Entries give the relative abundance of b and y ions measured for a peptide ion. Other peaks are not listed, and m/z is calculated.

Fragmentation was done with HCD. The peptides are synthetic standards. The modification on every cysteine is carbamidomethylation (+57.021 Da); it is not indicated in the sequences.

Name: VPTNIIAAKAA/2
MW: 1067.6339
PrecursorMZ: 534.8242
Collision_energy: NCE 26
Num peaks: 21
161.092 13 y2
197.128 10 b2
289.187 10 y3
298.176 5 b3
360.224 6 y4
412.219 6 b4
431.261 13 y5
436.764 1 y9++
454.782 4 b9++
485.290 100 y10++
490.300 27 b10++
525.303 13 b5
544.345 26 y6
638.387 7 b6
657.429 7 y7
709.424 8 b7
771.472 11 y8
780.461 17 b8
872.520 23 y9
908.556 6 b9
969.573 11 y10

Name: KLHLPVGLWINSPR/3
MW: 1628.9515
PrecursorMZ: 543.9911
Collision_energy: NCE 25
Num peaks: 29
175.119 4 y1
242.186 2 b2
272.172 13 y2
293.669 15 y5++
295.195 4 b5++
344.729 13 b6++
359.204 17 y3
373.240 10 b7++
379.245 4 b3
386.709 42 y6++
429.782 79 b8++
443.251 6 y7++
473.247 100 y4
492.329 12 b4
522.821 81 b9++
569.822 15 y10++
579.363 42 b10++
586.331 83 y5
626.364 6 y11++
636.385 8 b11++
679.901 2 b12++
688.450 8 b6
694.893 2 y12++
745.472 12 b7
772.410 52 y6
858.556 46 b8
885.494 2 y7
942.516 10 y8
1044.635 15 b9

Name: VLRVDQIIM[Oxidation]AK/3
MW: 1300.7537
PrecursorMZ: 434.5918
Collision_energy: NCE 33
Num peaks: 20
147.113 34 y1
185.134 1 b3++
213.160 7 b2
218.150 40 y2
239.638 3 y4++
292.182 4 b5++
356.211 3 b6++
365.185 61 y3
369.261 16 b3
467.257 2 y8++
468.329 4 b4
478.269 90 y4
545.308 22 y9++
583.356 95 b5
591.353 22 y5
601.850 44 y10++
711.415 100 b6
719.412 2 y6
824.499 8 b7
834.439 2 y7

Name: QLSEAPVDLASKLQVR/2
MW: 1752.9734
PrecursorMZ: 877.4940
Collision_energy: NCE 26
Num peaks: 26
175.119 7 y1
242.150 17 b2
274.187 4 y2
329.182 4 b3
402.246 6 y3
458.225 9 b4
515.330 8 y4
529.262 23 b5
613.367 27 y11++
643.425 4 y5
648.885 19 y12++
713.407 4 y13++
730.457 11 y6
756.923 30 y14++
801.494 15 y7
813.465 8 y15++
840.410 5 b8
914.578 21 y8
953.494 2 b9
1024.531 1 b10
1029.605 15 y9
1128.674 4 y10
1225.726 100 y11
1296.763 17 y12
1425.806 5 y13
1512.838 11 y14

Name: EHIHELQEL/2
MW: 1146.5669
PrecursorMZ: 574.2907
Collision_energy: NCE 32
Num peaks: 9
132.102 71 y1
267.109 61 b2
380.193 86 b3
444.222 72 b7++
517.252 41 b4
646.294 80 b5
759.378 100 b6
887.437 41 b7
1016.480 30 b8

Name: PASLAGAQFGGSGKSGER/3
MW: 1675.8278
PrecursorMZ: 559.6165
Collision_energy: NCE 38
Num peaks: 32
169.097 39 b2
175.119 18 y1
256.129 39 b3
317.169 2 y6++
360.685 4 y7++
361.183 8 y3
369.213 7 b4
389.196 5 y8++
417.707 14 y9++
440.250 5 b5
448.215 25 y4
491.241 16 y10++
497.272 8 b6
555.270 5 y11++
568.309 4 b7
576.310 5 y5
590.789 3 y12++
619.300 9 y13++
633.331 20 y6
654.818 12 y14++
696.367 4 b8
711.360 2 y15++
720.363 11 y7
754.876 2 y16++
777.385 28 y8
790.395 3 y17++
834.406 100 y9
981.475 71 y10
1109.533 14 y11
1180.571 5 y12
1237.592 15 y13
1308.629 6 y14

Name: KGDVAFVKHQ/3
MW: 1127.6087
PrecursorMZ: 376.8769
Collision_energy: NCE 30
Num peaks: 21
147.076 35 y1
186.124 3 b2
236.132 1 b5++
256.153 8 y4++
284.135 100 y2
301.151 17 b3
329.687 14 y5++
365.206 8 y6++
400.219 35 b4
412.230 46 y3
414.740 6 y7++
471.256 29 b5
472.253 7 y8++
491.777 2 b9++
500.764 13 y9++
511.299 43 y4
618.325 10 b6
658.367 34 y5
717.393 3 b7
729.404 18 y6
845.488 3 b8

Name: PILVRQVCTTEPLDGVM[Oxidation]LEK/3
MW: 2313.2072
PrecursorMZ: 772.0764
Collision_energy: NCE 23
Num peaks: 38
147.113 3 y1
211.144 16 b2
276.155 2 y2
324.228 8 b3
389.239 2 y3
403.766 6 b7++
423.297 3 b4
483.781 11 b8++
509.268 78 y9++
534.305 10 b9++
536.275 3 y4
573.789 5 y10++
584.829 16 b10++
624.313 2 y11++
635.343 14 y5
649.350 91 b11++
674.837 2 y12++
692.365 13 y6
697.877 8 b12++
754.419 8 b13++
806.525 10 b7
807.392 14 y7
811.932 8 b14++
920.476 6 y8
946.466 4 y16++
963.495 3 b17++
966.555 5 b8
996.000 9 y17++
1017.529 100 y9
1052.542 28 y18++
1067.603 5 b9
1084.558 2 b19++
1109.084 4 y19++
1146.571 10 y10
1168.651 5 b10
1247.619 4 y11
1297.693 29 b11
1348.667 2 y12

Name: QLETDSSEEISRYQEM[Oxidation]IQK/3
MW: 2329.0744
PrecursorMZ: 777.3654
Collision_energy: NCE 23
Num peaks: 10
242.150 33 b2
599.798 22 y9++
656.340 11 y10++
720.861 11 y11++
785.383 22 y12++
828.898 44 y13++
872.415 89 y14++
929.928 78 y15++
980.452 100 y16++
1044.973 100 y17++

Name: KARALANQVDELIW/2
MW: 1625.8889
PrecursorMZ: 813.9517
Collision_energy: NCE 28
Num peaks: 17
205.097 8 y1
318.181 14 y2
427.254 2 b8++
476.788 5 b9++
534.301 12 b10++
540.362 3 b5
598.823 48 b11++
611.399 1 b6
655.365 100 b12++
711.907 73 b13++
725.442 3 b7
853.500 4 b8
952.569 6 b9
1067.596 6 b10
1196.638 8 b11
1309.722 17 b12
1422.806 4 b13

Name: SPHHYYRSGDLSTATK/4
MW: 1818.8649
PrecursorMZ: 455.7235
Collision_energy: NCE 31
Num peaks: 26
147.113 34 y1
185.092 14 b2
210.626 7 y4++
230.109 4 b4++
248.160 51 y2
254.142 4 y5++
319.198 43 y3
322.151 13 b3
400.844 35 b10+++
420.245 53 y4
438.539 2 b11+++
459.210 8 b4
500.248 11 y13+++
507.277 41 y5
543.249 3 b9++
545.934 28 y14+++
578.285 15 y15+++
600.763 100 b10++
620.361 5 y6
657.305 28 b11++
681.338 19 y12++
700.821 10 b12++
749.868 22 y13++
751.345 4 b13++
786.863 1 b14++
818.397 2 y14++

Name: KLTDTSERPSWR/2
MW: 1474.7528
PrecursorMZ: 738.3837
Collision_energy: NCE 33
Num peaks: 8
175.119 30 y1
458.261 10 b4
509.757 100 y8++
545.283 30 y4
617.794 10 y10++
674.336 10 y11++
701.384 10 y5
931.484 10 b8

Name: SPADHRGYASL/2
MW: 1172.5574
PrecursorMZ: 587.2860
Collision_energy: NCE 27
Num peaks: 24
132.102 8 y1
185.092 28 b2
219.134 24 y2
256.129 15 b3
290.171 5 y3
371.156 31 b4
402.212 8 y7++
442.704 33 b8++
459.725 5 y8++
478.223 100 b9++
495.244 30 y9++
508.215 6 b5
521.739 89 b10++
543.770 94 y10++
664.316 11 b6
666.357 15 y6
721.338 4 b7
803.416 56 y7
884.401 13 b8
918.443 39 y8
955.438 22 b9
989.480 47 y9
1042.470 4 b10
1086.533 2 y10